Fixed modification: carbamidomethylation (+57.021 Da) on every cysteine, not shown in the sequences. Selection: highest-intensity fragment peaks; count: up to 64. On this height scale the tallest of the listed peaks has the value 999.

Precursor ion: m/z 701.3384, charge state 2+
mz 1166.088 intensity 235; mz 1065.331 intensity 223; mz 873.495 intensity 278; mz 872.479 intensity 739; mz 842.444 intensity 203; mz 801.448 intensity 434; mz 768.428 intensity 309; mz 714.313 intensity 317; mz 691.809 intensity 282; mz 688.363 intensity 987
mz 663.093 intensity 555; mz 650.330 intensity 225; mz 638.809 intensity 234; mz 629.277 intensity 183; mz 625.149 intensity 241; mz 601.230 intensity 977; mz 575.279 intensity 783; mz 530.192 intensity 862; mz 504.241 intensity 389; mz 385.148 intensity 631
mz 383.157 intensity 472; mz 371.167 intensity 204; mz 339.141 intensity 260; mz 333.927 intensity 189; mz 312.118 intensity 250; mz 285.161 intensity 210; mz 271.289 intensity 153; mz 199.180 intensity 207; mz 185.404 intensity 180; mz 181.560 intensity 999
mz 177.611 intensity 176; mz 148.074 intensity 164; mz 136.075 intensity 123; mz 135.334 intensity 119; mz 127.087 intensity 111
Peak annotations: 312.12 b3, 383.16 b4, 504.24 y4, 530.19 b5, 575.28 y5, 601.23 b6, 688.36 y6, 714.31 b7, 801.45 y7, 872.48 y8
Best candidate: [-17.0265]-QAEAM[+15.9949]ALLAEAER
Est. probability: 0.99
Chemical formula: C58H96N16O22S
Calculated mass: 1400.6606 Da
Precursor mass error: +1.2 ppm
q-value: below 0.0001
Protein: Alpha-soluble NSF attachment protein (Napa, Q9DB05)
Species: Mus musculus
Precursor neutral mass: 1400.662 Da

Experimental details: Derived from Mus musculus. Sample conditions: strain: immortalized bone-marrow-derived macrophages (iBMDM); material: cells; genotype: wild type; treatment: Pam3CSK4 priming then transfected Kdo2-lipid A (double stimulation); time: 6 h priming then 24 h transfection. Protease for the digest: trypsin. Tandem mass spectra were obtained on LTQ Orbitrap Elite by means of HCD fragmentation.